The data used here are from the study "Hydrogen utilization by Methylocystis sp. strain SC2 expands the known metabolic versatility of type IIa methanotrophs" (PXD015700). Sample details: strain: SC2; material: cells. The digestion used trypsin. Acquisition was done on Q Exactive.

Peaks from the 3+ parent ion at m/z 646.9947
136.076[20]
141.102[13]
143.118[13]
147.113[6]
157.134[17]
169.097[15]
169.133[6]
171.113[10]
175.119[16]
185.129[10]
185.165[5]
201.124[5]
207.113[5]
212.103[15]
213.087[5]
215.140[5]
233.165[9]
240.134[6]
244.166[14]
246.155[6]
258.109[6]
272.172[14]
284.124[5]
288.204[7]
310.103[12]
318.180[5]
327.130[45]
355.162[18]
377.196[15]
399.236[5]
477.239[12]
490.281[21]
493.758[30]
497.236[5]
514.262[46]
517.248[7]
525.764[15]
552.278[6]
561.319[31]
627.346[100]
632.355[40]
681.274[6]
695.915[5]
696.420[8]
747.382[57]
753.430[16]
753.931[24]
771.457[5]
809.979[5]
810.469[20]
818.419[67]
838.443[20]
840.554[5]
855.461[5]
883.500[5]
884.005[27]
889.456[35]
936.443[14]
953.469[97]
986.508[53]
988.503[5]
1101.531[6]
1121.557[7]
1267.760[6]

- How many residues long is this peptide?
  Length: 18 residues.

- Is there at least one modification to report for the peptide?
  None.

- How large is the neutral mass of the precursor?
  Computed: 1937.962 Da. Method: (m/z − 1.00728) × 3.

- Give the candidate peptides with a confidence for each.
  RLEDLPNDPAADAALMAR
Probability correct: 0.99

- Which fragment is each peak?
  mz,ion
141.102,internal-PA-CO
157.134,internal-AL-CO
169.097,internal-PA
175.119,y1
185.129,internal-AL
212.103,internal-PN
213.087,internal-DP
240.134,internal-PAA
246.155,y2
258.109,internal-AAD
284.124,internal-DPA
327.130,internal-PND
355.162,internal-DPAA
377.196,y3
399.236,b3
477.239,b8^2
490.281,y4
493.758,y10^2
497.236,b4-NH3
514.262,b4
517.248,b9-NH3^2
525.764,b9^2
552.278,b10-H2O^2
561.319,y5
627.346,b5
632.355,y6
747.382,y7
818.419,y8
838.443,b7
889.456,y9
936.443,b8-NH3
953.469,b8
986.508,y10
1101.531,y11
1121.557,b10